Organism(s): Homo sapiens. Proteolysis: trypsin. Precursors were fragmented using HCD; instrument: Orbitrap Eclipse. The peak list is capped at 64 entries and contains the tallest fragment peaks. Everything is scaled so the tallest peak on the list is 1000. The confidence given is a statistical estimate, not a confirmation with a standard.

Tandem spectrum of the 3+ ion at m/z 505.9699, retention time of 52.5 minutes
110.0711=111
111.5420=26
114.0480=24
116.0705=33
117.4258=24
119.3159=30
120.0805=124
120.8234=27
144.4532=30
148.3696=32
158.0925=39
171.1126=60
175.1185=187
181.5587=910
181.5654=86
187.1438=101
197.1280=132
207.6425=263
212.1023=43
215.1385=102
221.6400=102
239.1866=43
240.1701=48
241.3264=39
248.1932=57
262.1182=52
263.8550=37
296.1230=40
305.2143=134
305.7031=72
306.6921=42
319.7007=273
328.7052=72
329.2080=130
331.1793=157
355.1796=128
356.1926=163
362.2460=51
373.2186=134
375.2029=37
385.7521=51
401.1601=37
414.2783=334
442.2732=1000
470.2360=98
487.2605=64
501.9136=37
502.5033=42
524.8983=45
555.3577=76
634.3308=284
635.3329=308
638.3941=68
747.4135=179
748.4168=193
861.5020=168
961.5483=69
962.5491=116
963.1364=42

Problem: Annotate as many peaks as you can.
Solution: 175.1185 y1 +R, 373.2186 y3 +PT, 487.2605 y4 +N, 634.3308 y5 +F, 747.4135 y6 +I, 961.5483 y8 +TL, 442.2732 b1 +(tmtpro)-H, 221.6400 b1++, 555.3577 b2 +I, 328.7052 b3++ +T, 158.0925 y1-NH3, 356.1926 y3-NH3, 470.2360 y4-NH3, 638.3941 b3-H2O, 319.7007 b3-H2O++, 414.2783 a1, 187.1438 int(IT-CO), 197.1280 int(IT-H2O), 212.1023 int(NP), 215.1385 int(IT), 262.1182 int(FN), 375.2029 int(IFN), 110.0711 imm H, 120.0805 imm F, 305.2143 cleaved tag

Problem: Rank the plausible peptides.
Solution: (tmtpro)-HITLIFNPTR
Estimated probability: 99%

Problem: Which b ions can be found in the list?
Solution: b1, b2 and b3.